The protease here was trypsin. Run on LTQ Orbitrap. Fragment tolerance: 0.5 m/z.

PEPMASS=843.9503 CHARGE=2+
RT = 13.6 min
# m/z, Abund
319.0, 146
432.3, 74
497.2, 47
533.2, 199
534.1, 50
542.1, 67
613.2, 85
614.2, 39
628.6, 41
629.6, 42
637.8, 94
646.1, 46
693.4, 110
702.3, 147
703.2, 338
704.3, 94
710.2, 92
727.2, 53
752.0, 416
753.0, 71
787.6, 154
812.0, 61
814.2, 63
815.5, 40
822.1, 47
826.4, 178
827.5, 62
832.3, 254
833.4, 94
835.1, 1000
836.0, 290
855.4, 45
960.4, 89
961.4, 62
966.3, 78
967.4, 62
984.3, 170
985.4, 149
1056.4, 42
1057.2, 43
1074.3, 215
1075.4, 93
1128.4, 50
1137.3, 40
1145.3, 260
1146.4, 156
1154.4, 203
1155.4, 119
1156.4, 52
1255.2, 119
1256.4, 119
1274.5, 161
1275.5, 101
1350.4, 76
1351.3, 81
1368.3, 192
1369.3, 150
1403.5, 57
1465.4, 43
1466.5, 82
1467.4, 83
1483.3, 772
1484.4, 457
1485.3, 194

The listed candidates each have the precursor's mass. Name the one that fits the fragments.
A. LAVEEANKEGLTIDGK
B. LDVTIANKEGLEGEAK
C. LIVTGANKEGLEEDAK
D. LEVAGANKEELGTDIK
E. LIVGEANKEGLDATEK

The answer is A.

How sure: 99%
Annotation: {"835.1": "precursor-H2O++", "1483.3": "b14", "1484.4": "b14 isotope", "752.0": "y14++", "703.2": "y7", "1145.3": "y11", "832.3": "y8", "1074.3": "y10", "1154.4": "b11", "533.2": "y5", "1368.3": "b13", "984.3": "b9", "1274.5": "y12", "1146.4": "y11 isotope", "787.6": "y15++", "1369.3": "b13 isotope", "702.3": "y13++", "319.0": "y3", "1256.4": "y12-H2O", "1155.4": "b11 isotope", "1275.5": "y12 isotope", "704.3": "y7 isotope", "637.8": "y12++", "833.4": "y8 isotope", "1075.4": "y10 isotope", "710.2": "b7-NH3", "960.4": "y9", "613.2": "b6", "1467.4": "b14-NH3 isotope", "1466.5": "b14-NH3", "966.3": "b9-H2O", "1350.4": "b13-H2O", "432.3": "y4", "542.1": "b5", "814.2": "y8-H2O", "961.4": "y9 isotope", "1403.5": "y13", "727.2": "b7", "1128.4": "y11-NH3", "534.1": "y5 isotope", "646.1": "y6", "855.4": "b8", "1465.4": "b14-H2O", "1056.4": "y10-H2O", "1137.3": "b11-NH3", "614.2": "b6 isotope"}